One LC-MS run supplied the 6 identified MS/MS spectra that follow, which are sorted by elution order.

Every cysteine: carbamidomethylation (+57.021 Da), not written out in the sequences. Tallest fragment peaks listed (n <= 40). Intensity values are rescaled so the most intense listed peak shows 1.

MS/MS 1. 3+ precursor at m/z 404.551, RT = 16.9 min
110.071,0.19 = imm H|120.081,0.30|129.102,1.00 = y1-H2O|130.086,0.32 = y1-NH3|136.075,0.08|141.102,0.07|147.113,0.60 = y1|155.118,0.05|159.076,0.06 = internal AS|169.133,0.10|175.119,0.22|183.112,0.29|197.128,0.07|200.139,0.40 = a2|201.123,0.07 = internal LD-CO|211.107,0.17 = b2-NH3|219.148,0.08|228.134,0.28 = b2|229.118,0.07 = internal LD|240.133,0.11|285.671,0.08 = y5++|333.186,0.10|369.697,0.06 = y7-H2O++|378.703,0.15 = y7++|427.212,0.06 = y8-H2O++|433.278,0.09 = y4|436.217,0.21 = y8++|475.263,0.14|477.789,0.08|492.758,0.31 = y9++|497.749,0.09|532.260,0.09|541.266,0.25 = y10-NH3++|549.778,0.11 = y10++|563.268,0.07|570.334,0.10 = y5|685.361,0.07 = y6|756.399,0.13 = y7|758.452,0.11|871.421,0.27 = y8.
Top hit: LNLDADHASKK
Match confidence: 0.99
Calculated monoisotopic mass: 1210.6306 Da | Bond coverage: 8 of 10

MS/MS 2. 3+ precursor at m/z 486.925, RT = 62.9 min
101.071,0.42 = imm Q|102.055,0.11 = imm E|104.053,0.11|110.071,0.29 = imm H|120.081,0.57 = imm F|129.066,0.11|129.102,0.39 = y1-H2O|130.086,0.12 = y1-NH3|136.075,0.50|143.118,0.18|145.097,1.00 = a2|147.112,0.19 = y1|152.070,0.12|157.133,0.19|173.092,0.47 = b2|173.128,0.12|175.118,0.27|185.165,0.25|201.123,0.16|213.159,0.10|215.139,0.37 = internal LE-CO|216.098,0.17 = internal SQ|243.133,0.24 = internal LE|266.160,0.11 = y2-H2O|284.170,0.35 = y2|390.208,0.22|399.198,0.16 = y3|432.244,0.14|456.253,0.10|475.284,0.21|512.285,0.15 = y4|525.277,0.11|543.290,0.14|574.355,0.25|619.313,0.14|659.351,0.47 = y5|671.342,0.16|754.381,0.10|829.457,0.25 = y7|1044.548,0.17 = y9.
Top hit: TALESQGIFLDHK
Match confidence: 0.99
Calculated monoisotopic mass: 1457.7514 Da | Bond coverage: 8 of 12 | Protein match: Tim44-like domain-containing protein (AXG93_4605s1260, A0A176WM79)
Looks chimeric with: RLDASQTLVSQLK (3+), giving b4 456.253, y4 475.284, b5 543.290, y5 574.355, b6 671.342

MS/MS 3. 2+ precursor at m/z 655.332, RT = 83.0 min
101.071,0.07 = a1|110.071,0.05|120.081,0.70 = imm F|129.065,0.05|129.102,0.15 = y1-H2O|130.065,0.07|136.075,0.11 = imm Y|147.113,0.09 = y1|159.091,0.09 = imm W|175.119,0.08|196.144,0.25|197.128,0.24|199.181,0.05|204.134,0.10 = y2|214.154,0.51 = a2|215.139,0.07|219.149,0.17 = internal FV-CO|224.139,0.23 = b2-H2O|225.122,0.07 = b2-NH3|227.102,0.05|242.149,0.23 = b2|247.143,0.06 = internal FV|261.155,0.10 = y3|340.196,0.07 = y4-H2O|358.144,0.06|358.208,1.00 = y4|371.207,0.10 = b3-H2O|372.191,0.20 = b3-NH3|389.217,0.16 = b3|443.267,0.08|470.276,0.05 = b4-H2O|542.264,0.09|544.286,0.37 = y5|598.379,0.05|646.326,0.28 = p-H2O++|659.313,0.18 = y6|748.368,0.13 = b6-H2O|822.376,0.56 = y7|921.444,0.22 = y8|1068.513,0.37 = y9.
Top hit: QLFVYDWPGGK
Match confidence: 0.99
Calculated monoisotopic mass: 1308.6503 Da | Bond coverage: 9 of 10 | Protein match: Methanethiol oxidase (AXG93_4101s1030, A0A176VE88)

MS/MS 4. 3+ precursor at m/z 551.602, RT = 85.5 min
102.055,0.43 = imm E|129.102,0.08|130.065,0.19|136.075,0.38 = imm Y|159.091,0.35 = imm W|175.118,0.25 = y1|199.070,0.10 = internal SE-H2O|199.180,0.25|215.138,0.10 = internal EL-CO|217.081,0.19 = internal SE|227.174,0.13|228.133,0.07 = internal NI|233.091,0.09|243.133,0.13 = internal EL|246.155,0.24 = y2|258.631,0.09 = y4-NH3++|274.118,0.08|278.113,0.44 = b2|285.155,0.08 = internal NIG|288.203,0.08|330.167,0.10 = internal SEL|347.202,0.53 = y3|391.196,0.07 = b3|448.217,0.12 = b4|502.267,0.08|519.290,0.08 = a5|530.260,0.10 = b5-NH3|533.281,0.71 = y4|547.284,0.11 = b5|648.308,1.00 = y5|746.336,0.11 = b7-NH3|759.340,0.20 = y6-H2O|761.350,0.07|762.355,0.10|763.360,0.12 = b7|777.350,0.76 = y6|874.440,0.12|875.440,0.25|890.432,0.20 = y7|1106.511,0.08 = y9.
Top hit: YNIGVSELEDWTAR
Match confidence: 0.99
Calculated monoisotopic mass: 1651.7842 Da | Bond coverage: 11 of 13 | Protein match: 40S ribosomal protein S15a (AXG93_209s1160, A0A176W5G8)

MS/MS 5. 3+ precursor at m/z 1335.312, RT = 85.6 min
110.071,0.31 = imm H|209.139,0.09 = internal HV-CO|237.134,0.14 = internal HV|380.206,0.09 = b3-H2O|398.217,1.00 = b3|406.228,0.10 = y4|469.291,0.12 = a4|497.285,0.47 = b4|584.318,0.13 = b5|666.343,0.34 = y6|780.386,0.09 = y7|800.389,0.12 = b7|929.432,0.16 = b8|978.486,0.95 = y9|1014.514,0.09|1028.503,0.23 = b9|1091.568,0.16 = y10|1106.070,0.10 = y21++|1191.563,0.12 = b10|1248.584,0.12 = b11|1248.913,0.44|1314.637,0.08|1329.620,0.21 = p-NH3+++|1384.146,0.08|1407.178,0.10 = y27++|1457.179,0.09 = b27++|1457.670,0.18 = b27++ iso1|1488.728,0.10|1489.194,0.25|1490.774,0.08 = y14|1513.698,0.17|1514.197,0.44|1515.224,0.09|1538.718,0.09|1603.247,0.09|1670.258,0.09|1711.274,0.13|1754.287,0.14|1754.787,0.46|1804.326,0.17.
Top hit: FIHVSTDEVYGETEADAIVGNHEASQLLPTNPYSATK
Match confidence: 0.90
Calculated monoisotopic mass: 4002.9123 Da | Bond coverage: 15 of 36 | Protein match: UDP-glucose 4,6-dehydratase (AXG93_4666s1170, A0A176W4M3)

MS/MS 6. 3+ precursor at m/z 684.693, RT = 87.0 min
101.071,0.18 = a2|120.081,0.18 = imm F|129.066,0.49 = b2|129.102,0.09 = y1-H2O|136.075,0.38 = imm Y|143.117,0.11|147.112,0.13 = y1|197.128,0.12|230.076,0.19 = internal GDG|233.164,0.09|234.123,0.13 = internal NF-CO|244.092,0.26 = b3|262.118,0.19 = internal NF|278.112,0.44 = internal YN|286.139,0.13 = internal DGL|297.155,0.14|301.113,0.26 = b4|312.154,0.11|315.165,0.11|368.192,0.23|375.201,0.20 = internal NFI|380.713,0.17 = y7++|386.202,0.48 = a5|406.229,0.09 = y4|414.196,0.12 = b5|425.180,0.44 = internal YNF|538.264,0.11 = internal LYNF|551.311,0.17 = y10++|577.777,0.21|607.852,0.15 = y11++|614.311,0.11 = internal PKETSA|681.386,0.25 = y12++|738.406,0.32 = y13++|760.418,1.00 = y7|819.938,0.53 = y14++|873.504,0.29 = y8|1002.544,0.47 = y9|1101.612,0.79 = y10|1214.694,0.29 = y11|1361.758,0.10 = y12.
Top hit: AGDGLYNFIVEIPKETSAK
Match confidence: 0.99
Calculated monoisotopic mass: 2051.0575 Da | Bond coverage: 13 of 18 | Protein match: inorganic diphosphatase (AXG93_2210s1200, A0A176VZA4)

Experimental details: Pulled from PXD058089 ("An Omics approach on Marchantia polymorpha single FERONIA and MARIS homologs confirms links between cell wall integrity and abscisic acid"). Source species: Marchantia polymorpha. Conditions of this sample: run type: fraction series; material: thallus with rhizoids; pooled conditions: Tak-1, Tak-2, Mpfer-1, Mpmri-1; extract: strong cation exchange fractionation; fraction: SCX fraction 8. Enzyme used for proteolysis: trypsin. Which instrument and fragmentation? Q Exactive Plus and HCD.